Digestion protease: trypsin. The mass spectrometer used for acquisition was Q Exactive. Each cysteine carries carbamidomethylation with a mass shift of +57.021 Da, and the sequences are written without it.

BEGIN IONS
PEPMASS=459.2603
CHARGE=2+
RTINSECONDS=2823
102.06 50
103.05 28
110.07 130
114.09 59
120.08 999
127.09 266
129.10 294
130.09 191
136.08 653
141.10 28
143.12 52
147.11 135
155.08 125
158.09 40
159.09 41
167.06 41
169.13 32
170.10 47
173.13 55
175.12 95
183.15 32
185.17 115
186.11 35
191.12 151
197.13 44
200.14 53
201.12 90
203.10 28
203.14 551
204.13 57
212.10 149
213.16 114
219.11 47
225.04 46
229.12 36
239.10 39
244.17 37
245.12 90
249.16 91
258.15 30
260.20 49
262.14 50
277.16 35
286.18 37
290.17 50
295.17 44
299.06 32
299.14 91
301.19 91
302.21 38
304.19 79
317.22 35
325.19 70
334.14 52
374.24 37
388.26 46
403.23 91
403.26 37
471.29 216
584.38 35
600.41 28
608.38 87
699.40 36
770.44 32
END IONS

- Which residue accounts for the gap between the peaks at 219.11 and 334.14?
  Spacing 115.03 -> aspartate (D), residue mass 115.03.

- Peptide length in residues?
  8 residues.

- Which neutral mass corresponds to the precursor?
  The value is 916.506 Da, the product of (m/z − 1.00728) and 2.

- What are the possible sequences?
  FADIPNLK (prob. 99%)

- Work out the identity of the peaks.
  {"imm(F)": 120.08, "y1-H2O": 129.10, "y1-NH3": 130.09, "y1": 147.11, "a2": 191.12, "b2": 219.11, "y2": 260.20, "internal-IPN": 325.19, "b3": 334.14, "y3": 374.24, "y4": 471.29, "y5": 584.38, "y6": 699.40, "y7": 770.44}

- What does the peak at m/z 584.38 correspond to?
  That peak, m/z 584.38, is y5: the last 5 residues (IPNLK), charge 1+.

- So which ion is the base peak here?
  m/z 120.08 is assigned as imm(F), that is, the immonium ion of phenylalanine.